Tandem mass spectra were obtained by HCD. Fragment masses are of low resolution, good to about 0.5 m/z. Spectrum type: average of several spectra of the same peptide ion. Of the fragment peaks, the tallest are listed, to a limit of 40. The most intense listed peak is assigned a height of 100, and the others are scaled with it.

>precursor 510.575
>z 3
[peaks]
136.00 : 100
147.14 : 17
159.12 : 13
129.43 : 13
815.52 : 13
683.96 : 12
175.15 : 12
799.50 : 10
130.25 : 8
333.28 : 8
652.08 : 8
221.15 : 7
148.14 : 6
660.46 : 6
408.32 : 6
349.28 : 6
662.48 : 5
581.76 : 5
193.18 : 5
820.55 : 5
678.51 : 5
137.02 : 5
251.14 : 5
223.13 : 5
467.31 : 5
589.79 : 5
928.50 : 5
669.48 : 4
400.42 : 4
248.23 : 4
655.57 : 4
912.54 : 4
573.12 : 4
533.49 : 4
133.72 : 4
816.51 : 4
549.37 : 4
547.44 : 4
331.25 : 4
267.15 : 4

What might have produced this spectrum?
1. YGMSYIHETVW[Oxidation]K: 90%
2. YGM[Oxidation]SYIHETVWK: 5%
The site of the modification is ambiguous.

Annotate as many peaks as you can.
136.00  Y immonium
147.14  y1
175.15  y2^2
193.18  a2
221.15  b2
331.25  y2-H2O
349.28  y2
408.32  y6^2
549.37  y4
589.79  y9^2
655.57  y10^2
660.46  y5-H2O
678.51  y5
683.96  y11^2
815.52  y6
816.51  y6 iso1
928.50  y7

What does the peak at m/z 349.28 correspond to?
The ion observed at m/z 349.28 is y2. It represents the last 2 residues (WK), charge 1+.

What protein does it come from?
Phosphoenolpyruvate carboxylase 1 (PEP1, P04711), residues 243 to 254.

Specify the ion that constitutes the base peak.
m/z 136.00 corresponds to Y immonium, i.e. the immonium ion of tyrosine.

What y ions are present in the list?
y1, y2, y4, y5, y6, y7, y9, y10 and y11.